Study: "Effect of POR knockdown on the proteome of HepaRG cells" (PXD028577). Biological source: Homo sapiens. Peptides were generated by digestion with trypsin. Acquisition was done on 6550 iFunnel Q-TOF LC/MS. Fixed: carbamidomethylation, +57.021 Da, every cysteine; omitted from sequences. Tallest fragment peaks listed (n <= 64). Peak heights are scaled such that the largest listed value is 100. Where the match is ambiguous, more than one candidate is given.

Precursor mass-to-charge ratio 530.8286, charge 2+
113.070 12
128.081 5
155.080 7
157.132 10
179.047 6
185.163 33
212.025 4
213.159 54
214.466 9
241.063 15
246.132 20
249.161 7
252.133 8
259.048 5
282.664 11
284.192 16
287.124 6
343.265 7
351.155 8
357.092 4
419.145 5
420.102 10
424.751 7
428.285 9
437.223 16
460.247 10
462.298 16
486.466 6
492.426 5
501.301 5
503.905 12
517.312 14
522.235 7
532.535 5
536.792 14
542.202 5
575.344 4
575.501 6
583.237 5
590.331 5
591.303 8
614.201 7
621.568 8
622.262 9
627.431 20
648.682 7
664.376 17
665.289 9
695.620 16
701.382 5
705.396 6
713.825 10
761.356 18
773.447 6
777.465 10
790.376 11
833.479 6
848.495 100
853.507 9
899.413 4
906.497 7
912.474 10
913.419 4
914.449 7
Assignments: 517.31: y4 | 664.38: y5 +F | 777.47: y6 +L | 848.50: y7 +A | 424.75: y7(2+) | 213.16: b2 +VL | 284.19: b3 +A | 185.16: a2
Sequence: VLALFQLTR
Certainty: good
Alternative assignments: none
Modifications: none
Chemical formula: C50H85N13O12
Monoisotopic mass: 1059.6441 Da
Error: -1.3 ppm
Intensity explained: 34%
Bonds covered: 4 of 8
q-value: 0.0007
Source protein: Hexokinase HKDC1 (HKDC1, Q2TB90)
Neutral mass: 1059.643 Da